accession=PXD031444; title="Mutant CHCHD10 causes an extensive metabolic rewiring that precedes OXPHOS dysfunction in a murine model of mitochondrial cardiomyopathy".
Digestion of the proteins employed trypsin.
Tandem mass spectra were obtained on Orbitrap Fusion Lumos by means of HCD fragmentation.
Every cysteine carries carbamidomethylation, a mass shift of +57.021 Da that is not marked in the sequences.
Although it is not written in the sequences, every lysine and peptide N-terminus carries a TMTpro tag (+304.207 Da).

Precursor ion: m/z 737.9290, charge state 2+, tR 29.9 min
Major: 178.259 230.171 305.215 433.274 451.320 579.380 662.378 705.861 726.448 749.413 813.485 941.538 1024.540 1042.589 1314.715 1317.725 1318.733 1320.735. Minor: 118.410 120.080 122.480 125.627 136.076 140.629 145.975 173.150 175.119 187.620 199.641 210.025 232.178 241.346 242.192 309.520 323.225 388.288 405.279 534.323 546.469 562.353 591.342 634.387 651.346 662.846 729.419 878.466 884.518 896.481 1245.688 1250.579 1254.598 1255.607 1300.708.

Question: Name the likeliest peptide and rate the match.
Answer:
1. QTGASFQK, high, 99%

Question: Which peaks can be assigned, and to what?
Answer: 120.08 [F immonium], 305.22 [intact tag], 405.28 [a1], 433.27 [b1], 451.32 [y1], 534.32 [b2], 562.35 [y2-NH3], 579.38 [y2], 591.34 [b3], 634.39 [a4], 662.38 [b4], 726.45 [y3], 729.42 [prec-NH3^2], 749.41 [b5], 813.49 [y4], 878.47 [b6-H2O], 884.52 [y5], 896.48 [b6], 941.54 [y6], 1024.54 [b7], 1042.59 [y7]

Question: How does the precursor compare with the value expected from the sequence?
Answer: m/z calculated: 737.9291. Resulting error: -0.2 ppm.

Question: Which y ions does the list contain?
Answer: y1, y2, y3, y4, y5, y6 and y7.